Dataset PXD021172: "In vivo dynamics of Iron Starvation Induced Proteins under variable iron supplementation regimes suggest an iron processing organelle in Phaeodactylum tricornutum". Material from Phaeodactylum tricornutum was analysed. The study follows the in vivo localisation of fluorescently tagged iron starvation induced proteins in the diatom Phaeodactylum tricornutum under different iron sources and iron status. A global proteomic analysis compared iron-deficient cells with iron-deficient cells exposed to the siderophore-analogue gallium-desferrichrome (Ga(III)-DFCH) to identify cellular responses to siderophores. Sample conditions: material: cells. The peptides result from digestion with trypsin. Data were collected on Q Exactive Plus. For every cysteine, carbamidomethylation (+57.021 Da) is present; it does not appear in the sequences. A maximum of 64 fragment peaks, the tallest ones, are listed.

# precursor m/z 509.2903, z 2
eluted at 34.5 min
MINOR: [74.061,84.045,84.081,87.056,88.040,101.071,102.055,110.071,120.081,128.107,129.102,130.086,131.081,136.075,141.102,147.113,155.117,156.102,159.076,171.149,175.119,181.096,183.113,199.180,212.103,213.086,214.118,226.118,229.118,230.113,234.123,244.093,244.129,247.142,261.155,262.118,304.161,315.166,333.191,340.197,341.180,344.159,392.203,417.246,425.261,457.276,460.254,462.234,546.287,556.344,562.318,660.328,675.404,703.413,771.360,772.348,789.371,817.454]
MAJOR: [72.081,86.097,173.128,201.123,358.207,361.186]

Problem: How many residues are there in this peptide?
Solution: Its length is 9 residues.

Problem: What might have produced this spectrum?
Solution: TVNFVVPNK
Match probability: 99%
Competing matches: none found

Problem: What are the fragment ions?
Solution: 72.081 = imm. V; 74.061 = a1; 84.081 = imm. K-NH3; 87.056 = imm. N; 120.081 = imm. F; 129.102 = y1-H2O; 130.086 = y1-NH3; 147.113 = y1; 173.128 = a2; 183.113 = b2-H2O; 201.123 = b2; 212.103 = PN internal; 214.118 = VN internal; 234.123 = NF-CO internal; 244.129 = y2-NH3; 247.142 = FV internal; 261.155 = y2; 262.118 = NF internal; 315.166 = b3; 340.197 = y3-H2O; 341.180 = y3-NH3; 358.207 = y3; 361.186 = VNF internal; 457.276 = y4; 460.254 = VNFV internal; 462.234 = b4; 556.344 = y5; 703.413 = y6; 817.454 = y7

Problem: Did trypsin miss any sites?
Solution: Zero missed sites.

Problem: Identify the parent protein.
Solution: Acetyl-coa carboxylase (ACC1, B7G7S4), residues 1141 to 1149.

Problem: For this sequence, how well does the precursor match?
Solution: Calculated m/z 509.2900 implies an error of +0.6 ppm.

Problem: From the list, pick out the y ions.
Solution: y1, y2, y3, y4, y5, y6 and y7.